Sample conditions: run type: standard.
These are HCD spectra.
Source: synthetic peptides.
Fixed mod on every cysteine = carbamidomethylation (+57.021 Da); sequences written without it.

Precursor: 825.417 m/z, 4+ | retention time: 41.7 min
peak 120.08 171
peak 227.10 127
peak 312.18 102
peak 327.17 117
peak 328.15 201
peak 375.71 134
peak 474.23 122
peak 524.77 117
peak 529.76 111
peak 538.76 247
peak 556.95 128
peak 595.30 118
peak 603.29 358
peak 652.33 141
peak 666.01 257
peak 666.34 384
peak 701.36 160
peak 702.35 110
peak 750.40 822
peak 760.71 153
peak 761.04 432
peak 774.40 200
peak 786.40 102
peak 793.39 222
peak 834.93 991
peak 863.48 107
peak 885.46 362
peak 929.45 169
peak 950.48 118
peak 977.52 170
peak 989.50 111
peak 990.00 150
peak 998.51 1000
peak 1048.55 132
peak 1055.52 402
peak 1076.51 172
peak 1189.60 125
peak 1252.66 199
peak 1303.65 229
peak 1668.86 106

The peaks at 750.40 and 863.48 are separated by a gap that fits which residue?
The difference is 113.08, which corresponds to leucine or isoleucine (L/I), residue mass 113.08.

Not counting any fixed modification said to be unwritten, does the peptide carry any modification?
No, none to report.

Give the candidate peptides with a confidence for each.
MSKQQPTQFINPETPGYVGFANLPNQVHR, 99%

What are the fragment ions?
y2 +HR at 312.18 | y6 at 750.40 | y6^2+ at 375.71 | y7 +L at 863.48 | y8 +N at 977.52 | y9 +A at 1048.55 | y11 +GF at 1252.66 | y14^2+ +GYV at 786.40 | y15 +P at 1668.86 | y15^2+ at 834.93 | y15^3+ at 556.95 | y16^2+ +T at 885.46 | y18^2+ +PE at 998.51 | y18^3+ at 666.01 | y19^2+ +N at 1055.52 | b5 at 603.29 | b8 +PTQ at 929.45 | b9 +F at 1076.51 | b9^2+ at 538.76 | b10 +I at 1189.60 | b10^2+ at 595.30 | b11 +N at 1303.65 | b11^2+ at 652.33 | y18-18^2+ at 989.50 | y18-17^2+ at 990.00 | b9-18^2+ at 529.76 | int. PE at 227.10 | int. QPT at 327.17 | int. PET at 328.15 | int. PTQF at 474.23 | int. PTQFIN at 701.36 | immonium F at 120.08 | y18^3+ iso1 at 666.34

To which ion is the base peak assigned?
The m/z 998.51 peak is y18^2+, meaning the last 18 residues (PETPGYVGFANLPNQVHR), charge 2+.